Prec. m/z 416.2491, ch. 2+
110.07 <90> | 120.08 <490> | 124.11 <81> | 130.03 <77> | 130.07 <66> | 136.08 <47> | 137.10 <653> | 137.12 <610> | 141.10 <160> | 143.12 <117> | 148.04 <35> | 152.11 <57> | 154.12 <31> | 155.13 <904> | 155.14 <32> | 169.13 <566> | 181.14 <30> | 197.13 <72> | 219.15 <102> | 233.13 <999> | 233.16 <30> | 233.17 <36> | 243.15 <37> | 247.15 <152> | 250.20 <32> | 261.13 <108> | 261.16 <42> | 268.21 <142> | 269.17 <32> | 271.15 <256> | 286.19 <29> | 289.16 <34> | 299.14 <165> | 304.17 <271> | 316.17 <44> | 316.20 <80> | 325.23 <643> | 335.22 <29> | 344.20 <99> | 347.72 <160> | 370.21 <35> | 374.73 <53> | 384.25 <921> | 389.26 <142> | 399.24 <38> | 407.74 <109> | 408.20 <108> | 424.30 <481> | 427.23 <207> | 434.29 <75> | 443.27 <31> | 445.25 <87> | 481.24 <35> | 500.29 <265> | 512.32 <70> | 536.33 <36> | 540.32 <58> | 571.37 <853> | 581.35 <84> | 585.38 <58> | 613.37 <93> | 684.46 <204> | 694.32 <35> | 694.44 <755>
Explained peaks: 155.13 (y1 +K[Label:13C(6)15N(2)]) | 268.21 (y2 +I) | 325.23 (y3 +G) | 424.30 (y4 +V) | 571.37 (y5 +F) | 286.19 (y5++) | 684.46 (y6 +I) | 261.13 (b2 +M[Oxidation]I) | 408.20 (b3 +F) | 137.12 (y1-H2O) | 250.20 (y2-H2O) | 197.13 (b2-CH4SO) | 344.20 (b3-CH4SO) | 443.27 (b4-CH4SO) | 500.29 (b5-CH4SO) | 613.37 (b6-CH4SO) | 233.13 (a2) | 384.25 (p-CH4SO++) | 407.74 (p-NH3++) | 219.15 (internal FV-CO) | 233.17 (internal IF-CO) | 247.15 (internal FV) | 261.16 (internal IF) | 304.17 (internal FVG) | 120.08 (imm(F))
Putative IDs:
* M[Oxidation]IFVGIK[Label:13C(6)15N(2)]	99%
Mods: oxidation on M1 and a heavy SILAC label on K7; Chemical formula: C33[13C]6H66N6[15N]2O9S; Monoisotopic mass: 830.4815 Da; Precursor mass error: +2.5 ppm; Matched intensity: 63%; Bond coverage: 6 of 6; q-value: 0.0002; Source protein: Cytochrome c (CYCS, P99999); Protein positions: 81-87; Organism: Homo sapiens

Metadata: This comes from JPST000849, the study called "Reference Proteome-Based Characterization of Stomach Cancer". Sample species: Homo sapiens. Protein digestion was performed with trypsin. Note that the data were acquired on Q Exactive with HCD fragmentation.